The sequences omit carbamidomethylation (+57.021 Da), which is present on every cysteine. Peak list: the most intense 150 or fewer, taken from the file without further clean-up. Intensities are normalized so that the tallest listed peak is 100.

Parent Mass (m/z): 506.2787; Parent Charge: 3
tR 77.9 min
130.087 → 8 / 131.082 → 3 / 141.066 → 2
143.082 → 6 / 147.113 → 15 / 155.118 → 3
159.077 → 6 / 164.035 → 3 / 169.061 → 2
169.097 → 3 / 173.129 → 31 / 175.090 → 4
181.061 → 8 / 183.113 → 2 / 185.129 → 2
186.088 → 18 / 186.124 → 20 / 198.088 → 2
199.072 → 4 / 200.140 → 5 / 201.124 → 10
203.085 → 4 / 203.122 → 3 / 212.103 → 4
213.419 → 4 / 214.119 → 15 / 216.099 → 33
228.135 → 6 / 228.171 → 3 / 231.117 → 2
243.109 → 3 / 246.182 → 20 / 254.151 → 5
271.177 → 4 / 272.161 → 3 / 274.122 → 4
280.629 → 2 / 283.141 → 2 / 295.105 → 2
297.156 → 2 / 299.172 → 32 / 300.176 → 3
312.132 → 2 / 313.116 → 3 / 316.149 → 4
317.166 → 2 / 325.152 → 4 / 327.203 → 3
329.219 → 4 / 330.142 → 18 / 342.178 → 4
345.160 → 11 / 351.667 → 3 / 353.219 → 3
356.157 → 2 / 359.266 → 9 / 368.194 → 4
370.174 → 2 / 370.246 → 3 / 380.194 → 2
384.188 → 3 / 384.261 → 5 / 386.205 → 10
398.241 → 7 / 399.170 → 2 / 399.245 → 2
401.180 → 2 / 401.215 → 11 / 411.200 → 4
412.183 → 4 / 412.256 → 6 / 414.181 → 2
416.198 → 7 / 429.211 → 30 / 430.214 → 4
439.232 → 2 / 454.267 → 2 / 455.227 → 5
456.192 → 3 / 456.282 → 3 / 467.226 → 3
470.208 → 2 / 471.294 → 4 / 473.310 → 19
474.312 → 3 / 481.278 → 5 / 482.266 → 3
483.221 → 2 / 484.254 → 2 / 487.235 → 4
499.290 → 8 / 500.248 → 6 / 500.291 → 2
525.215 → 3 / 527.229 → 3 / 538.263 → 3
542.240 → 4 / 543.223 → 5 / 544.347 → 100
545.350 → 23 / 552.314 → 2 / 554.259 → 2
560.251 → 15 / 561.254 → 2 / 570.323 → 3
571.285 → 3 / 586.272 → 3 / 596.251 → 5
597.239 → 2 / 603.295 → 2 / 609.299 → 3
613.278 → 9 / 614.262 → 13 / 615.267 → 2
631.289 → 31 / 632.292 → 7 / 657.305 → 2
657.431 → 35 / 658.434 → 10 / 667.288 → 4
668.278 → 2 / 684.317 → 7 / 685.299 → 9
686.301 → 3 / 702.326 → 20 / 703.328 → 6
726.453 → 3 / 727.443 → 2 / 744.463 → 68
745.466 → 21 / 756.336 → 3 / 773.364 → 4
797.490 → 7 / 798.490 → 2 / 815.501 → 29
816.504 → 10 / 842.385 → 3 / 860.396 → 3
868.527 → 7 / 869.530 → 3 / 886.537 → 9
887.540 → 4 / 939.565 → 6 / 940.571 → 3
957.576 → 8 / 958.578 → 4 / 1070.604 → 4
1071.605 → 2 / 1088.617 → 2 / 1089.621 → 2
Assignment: SQNVMAAASIANIVK - 98%
Precursor error: +4.2 ppm
Bond coverage: 13 of 14
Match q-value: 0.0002
Source protein: T-complex protein 1 subunit alpha (TCP1, P17987)
Matched peaks: y1-NH3+ = 130.087 | internal AS-CO = 131.082 | internal AS-H2O = 141.066 | internal AA = 143.082 | y1+ = 147.113 | internal AS = 159.077 | internal SI-CO = 173.129 | internal MA-CO = 175.090 | internal SI-H2O = 183.113 | internal IA = 185.129 | internal AN = 186.088 | internal NV-CO = 186.124 | b2-H2O+ = 198.088 | b2-NH3+ = 199.072 | internal NI-CO = 200.140 | internal SI = 201.124 | internal MA = 203.085 | internal VM-CO = 203.122 | internal NV = 214.119 | b2+ = 216.099 | internal NI = 228.135 | y2-H2O+ = 228.171 | internal VM = 231.117 | internal QN = 243.109 | y2+ = 246.182 | internal ASI-H2O = 254.151 | internal ASI = 272.161 | internal MAA = 274.122 | internal IAN = 299.172 | internal IAN M+1 = 300.176 | b3-H2O+ = 312.132 | b3-NH3+ = 313.116 | internal NIV = 327.203 | y6++ = 329.219 | b3+ = 330.142 | internal QNV = 342.178 | internal NVM = 345.160 | y3+ = 359.266 | internal SIAN = 386.205 | internal ANIV = 398.241 | internal ANIV M+1 = 399.245 | a4+ = 401.215 | b4-H2O+ = 411.200 | b4-NH3+ = 412.183 | internal IANI = 412.256 | internal NVMA = 416.198 | b4+ = 429.211 | b4+ M+1 = 430.214 | y4-NH3+ = 456.282 | y4+ = 473.310 | y4+ M+1 = 474.312 | b5-H2O+ = 542.240 | b5-NH3+ = 543.223 | y5+ = 544.347 | y5+ M+1 = 545.350 | b5+ = 560.251 | b5+ M+1 = 561.254 | a6+ = 603.295 | b6-H2O+ = 613.278 | b6-NH3+ = 614.262 | b6-NH3+ M+1 = 615.267 | b6+ = 631.289 | b6+ M+1 = 632.292 | y6+ = 657.431 | y6+ M+1 = 658.434 | b7-H2O+ = 684.317 | b7-NH3+ = 685.299 | b7-NH3+ M+1 = 686.301 | b7+ = 702.326 | b7+ M+1 = 703.328 | y7-H2O+ = 726.453 | y7-NH3+ = 727.443 | y7+ = 744.463 | y7+ M+1 = 745.466 | b8-NH3+ = 756.336 | b8+ = 773.364 | y8-H2O+ = 797.490 | y8-H2O+ M+1 = 798.490 | y8+ = 815.501 | y8+ M+1 = 816.504 | b9-H2O+ = 842.385 | b9+ = 860.396 | y9-H2O+ = 868.527 | y9-H2O+ M+1 = 869.530 | y9+ = 886.537 | y9+ M+1 = 887.540 | y10-H2O+ = 939.565 | y10-H2O+ M+1 = 940.571 | y10+ = 957.576 | y10+ M+1 = 958.578 | y11-H2O+ = 1070.604 | y11-H2O+ M+1 = 1071.605 | y11+ = 1088.617 | y11+ M+1 = 1089.621

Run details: The sample analysed here came from Homo sapiens. Living human cells cross-linked in situ (formaldehyde or DSS, or none), lysed, CCT immunoprecipitated with antibody, digested with trypsin; LC-MS/MS on Q Exactive HF, cross-linked peptide identification. Experimental condition: material: cells; treatment: in situ cross-linking with DSS; extract: anti-CCT antibody immunoprecipitation. Peptides were generated by digestion with trypsin. Instrument: Q Exactive HF; fragmentation: HCD.